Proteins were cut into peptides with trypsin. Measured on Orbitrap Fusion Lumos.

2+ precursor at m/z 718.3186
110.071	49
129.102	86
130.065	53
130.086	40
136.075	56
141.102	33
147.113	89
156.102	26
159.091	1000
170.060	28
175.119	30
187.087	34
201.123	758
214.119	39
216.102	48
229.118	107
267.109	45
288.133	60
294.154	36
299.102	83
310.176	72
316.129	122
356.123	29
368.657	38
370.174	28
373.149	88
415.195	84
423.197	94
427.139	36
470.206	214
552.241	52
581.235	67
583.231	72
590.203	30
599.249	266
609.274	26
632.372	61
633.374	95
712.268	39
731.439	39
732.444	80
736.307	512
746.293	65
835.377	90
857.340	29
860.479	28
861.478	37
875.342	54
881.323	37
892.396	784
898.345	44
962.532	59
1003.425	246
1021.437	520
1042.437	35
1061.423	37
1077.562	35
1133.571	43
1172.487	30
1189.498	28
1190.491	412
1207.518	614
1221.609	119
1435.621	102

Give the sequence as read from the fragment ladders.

The precursor at m/z 718.3186, charge 2+, has a neutral mass of 1434.623 Da.

Reading from the C-terminal end, the y series starts at water plus a proton (19.018):
y1 147.113: +128.095 = K
y2 310.176: +163.063 = Y
y3 470.206: +160.030 = C(+57.02)
y4 599.249: +129.043 = E
y5 736.307: +137.058 = H
y6 835.377: +99.070 = V
y7 892.396: +57.019 = G
y8 1021.437: +129.041 = E
y9 1207.518: +186.081 = W
From the final y ion to the full peptide (MH+): 228.11 = a gap consistent with D + L/I, or E + V, or M + P

b series read N-terminus first; origin at a proton (1.007):
b2 229.118: +228.111 = a gap consistent with D + L/I, or E + V, or M + P
b3 415.195: +186.077 = W

That gives [gap 228.111]WEGVHEC[+57.0215]YK; these steps do not settle the rest.

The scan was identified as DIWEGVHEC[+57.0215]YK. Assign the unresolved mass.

228.111: DI, 228.111 by calculation
Calculated mass 1434.624 Da; observed 1434.623 Da.

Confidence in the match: 99%
Peaks accounted for: 147.113 = y1, 310.176 = y2, 470.206 = y3, 599.249 = y4, 736.307 = y5, 368.657 = y5²⁺, 835.377 = y6, 892.396 = y7, 1021.437 = y8, 1207.518 = y9, 229.118 = b2, 415.195 = b3, 129.102 = y1-H2O, 130.086 = y1-NH3, 581.235 = y4-H2O, 1003.425 = y8-H2O, 1189.498 = y9-H2O, 1190.491 = y9-NH3, 201.123 = a2, 1435.621 = precursor, 267.109 = internal HE, 288.133 = internal WE-CO, 294.154 = internal GVH, 316.129 = internal WE, 373.149 = internal WEG, 423.197 = internal EGVH, 427.139 = internal HEC[+57.0215], 590.203 = internal HEC[+57.0215]Y, 110.071 = imm H, 136.075 = imm Y, 159.091 = imm W
Likely also present: VNSGDTEVGSSLLR [z=2] - 175.119 = y1, 214.119 = b2, 632.372 = y6, 731.439 = y7, 860.479 = y8, 1133.571 = y11